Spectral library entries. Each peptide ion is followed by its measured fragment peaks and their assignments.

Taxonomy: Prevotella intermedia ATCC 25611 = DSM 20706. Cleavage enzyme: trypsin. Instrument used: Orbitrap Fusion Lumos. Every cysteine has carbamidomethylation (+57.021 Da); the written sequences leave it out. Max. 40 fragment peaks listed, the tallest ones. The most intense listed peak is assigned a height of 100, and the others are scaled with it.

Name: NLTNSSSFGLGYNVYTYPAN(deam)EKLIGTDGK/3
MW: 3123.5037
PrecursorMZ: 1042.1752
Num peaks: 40
110.071 13
129.102 14 y1-H2O
136.076 43 imm Y
147.113 12 y1
183.113 13
200.139 67 a2
204.134 16 y2
216.098 17 internal-TN
228.134 49 b2
233.128 11
311.172 13 b3-H2O
313.114 12
329.182 17 b3
335.135 12 internal-GYN
384.152 10
477.231 27 y5
541.263 10 internal-PAN(deam)EK
569.258 21
590.314 22 y6
591.315 34
622.331 19 y12(2+)
625.798 13
655.313 38
703.399 15 y7
767.431 16
803.393 20
831.495 17 y8
867.393 31
960.537 50 y9
1040.527 16
1055.458 11
1075.565 35 y10
1146.597 13 y11
1225.643 16 y12-H2O
1243.653 100 y12
1251.578 14
1406.718 27 y13
1507.766 21 y14
1515.652 12
1670.825 15 y15
Confidence: confident, 98%

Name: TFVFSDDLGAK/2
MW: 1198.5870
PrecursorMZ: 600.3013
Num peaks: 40
86.096 43 imm L/I
101.071 11
110.071 7
120.080 24 imm F
129.102 17 y1-H2O
136.075 18
147.113 10 y1
175.119 12
178.246 7
199.180 10
201.123 13 y2-NH3
204.134 22
219.149 9
221.128 100 a2
227.175 7
229.118 12 internal-DL
244.093 7
249.124 64 b2
258.145 9 y3-NH3
275.172 9 y3
286.140 12 internal-DLG
318.177 7
348.192 8 b3
357.177 7 internal-DLGA
388.257 14 y4
433.206 6
476.248 9 y9(2+)
503.283 10 y5
583.323 11
589.274 25
593.306 7
679.310 8 b6-H2O
705.344 34 y7
746.344 7
778.373 13
841.443 6
842.375 12
852.413 56 y8
913.412 14
951.482 50 y9
Confidence: confident, 99%